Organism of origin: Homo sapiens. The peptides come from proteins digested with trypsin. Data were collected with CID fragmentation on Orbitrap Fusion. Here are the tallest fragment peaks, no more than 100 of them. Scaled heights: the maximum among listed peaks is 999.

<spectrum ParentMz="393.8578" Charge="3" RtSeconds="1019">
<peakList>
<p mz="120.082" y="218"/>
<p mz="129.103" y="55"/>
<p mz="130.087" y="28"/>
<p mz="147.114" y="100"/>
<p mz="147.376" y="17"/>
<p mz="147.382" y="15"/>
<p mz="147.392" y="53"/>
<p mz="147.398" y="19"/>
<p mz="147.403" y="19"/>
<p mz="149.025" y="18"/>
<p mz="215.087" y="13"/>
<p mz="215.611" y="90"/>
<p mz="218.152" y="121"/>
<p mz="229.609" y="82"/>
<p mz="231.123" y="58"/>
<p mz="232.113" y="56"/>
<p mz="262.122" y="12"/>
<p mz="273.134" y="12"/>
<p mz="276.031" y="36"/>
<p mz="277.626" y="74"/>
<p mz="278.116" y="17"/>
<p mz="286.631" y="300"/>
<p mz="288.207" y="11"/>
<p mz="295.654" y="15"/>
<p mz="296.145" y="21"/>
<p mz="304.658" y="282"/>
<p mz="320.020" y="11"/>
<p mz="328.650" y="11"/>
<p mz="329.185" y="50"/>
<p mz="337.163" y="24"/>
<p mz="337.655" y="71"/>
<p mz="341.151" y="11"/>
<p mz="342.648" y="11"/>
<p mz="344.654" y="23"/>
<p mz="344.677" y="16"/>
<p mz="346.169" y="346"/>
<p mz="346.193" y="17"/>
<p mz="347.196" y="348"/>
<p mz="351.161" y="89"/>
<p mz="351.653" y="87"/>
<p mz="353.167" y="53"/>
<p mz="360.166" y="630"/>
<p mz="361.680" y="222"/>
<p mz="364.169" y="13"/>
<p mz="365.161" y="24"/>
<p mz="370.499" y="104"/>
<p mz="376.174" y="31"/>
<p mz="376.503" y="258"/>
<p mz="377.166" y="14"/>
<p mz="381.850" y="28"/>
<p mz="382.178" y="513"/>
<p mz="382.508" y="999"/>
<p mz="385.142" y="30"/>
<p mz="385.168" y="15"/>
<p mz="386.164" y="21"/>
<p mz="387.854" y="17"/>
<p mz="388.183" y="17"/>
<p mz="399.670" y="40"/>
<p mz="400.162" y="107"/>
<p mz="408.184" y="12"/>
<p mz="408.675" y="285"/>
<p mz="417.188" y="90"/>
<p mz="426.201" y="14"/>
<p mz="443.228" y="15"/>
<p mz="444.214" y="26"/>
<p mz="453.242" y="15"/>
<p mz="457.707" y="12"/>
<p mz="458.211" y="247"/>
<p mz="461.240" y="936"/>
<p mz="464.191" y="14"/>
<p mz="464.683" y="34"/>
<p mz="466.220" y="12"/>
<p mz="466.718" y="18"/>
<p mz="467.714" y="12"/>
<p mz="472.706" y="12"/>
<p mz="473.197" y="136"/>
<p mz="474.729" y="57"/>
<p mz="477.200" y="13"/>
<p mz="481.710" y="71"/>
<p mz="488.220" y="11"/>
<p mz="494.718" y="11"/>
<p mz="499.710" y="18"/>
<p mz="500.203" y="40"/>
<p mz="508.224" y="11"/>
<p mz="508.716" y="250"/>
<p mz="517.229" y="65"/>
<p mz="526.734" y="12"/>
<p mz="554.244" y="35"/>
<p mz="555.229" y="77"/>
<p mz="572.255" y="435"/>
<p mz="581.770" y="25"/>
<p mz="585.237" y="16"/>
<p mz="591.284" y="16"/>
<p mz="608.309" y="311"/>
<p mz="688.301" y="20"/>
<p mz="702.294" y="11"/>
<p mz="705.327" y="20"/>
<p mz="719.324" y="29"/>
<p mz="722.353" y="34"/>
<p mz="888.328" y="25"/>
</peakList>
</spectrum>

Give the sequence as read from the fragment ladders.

The neutral mass calculated from the precursor m/z 393.8578 and charge 3+ is 1178.552 Da.

The y series goes from the C-terminus, and its starting value is water plus a proton (19.018):
y1 147.114: +128.096 = K
y2 218.152: +71.038 = A
y3 347.196: +129.044 = E
y4 461.240: +114.044 = N
y5 608.309: +147.069 = F
y6 722.353: +114.044 = N
The whole peptide (MH+) lies 457.21 above the last y ion, matching a gap, not read here

The b-ion series, read from the N-terminus, with a start of 1.007 (one proton):
b? 232.113: +231.106 = a gap, not read here
b? 458.211: +226.098 = a gap that fits E + P (order open)
b? 572.255: +114.044 = N
b? 719.324: +147.069 = F

These steps get as far as [231.106][226.098]NFNEAK, leaving the gaps open.

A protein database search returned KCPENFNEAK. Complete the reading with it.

KC weighs 231.104, for the gap of 231.106.
PE weighs 226.095, for the gap of 226.098.
Calculated mass 1178.539 Da; observed 1178.552 Da.

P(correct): 0.99
Annotation: 120.082 = imm F, 129.103 = y1-H2O, 130.087 = y1-NH3, 147.114 = y1, 215.087 = b2-NH3, 218.152 = y2, 229.609 = b4^2, 231.123 = y4^2, 232.113 = b2, 262.122 = NF internal, 277.626 = b5-H2O^2, 278.116 = b5-NH3^2, 286.631 = b5^2, 295.654 = y5-H2O^2, 296.145 = y5-NH3^2, 304.658 = y5^2, 329.185 = y3-H2O, 341.151 = PEN internal, 347.196 = y3, 351.161 = b6-H2O^2, 351.653 = b6-NH3^2, 353.167 = y6-NH3^2, 360.166 = b6^2, 361.680 = y6^2, 387.854 = parent-H2O^3, 388.183 = parent-NH3^3, 408.184 = b7-H2O^2, 408.675 = b7-NH3^2, 417.188 = b7^2, 426.201 = y7^2, 443.228 = y4-H2O, 444.214 = y4-NH3, 458.211 = b4, 461.240 = y4, 466.220 = y8-NH3^2, 472.706 = b8-H2O^2, 473.197 = b8-NH3^2, 474.729 = y8^2, 481.710 = b8^2, 488.220 = PENF internal, 508.224 = b9-H2O^2, 508.716 = b9-NH3^2, 517.229 = b9^2, 554.244 = b5-H2O, 555.229 = b5-NH3, 572.255 = b5, 591.284 = y5-NH3, 608.309 = y5, 702.294 = b6-NH3, 705.327 = y6-NH3, 719.324 = b6, 722.353 = y6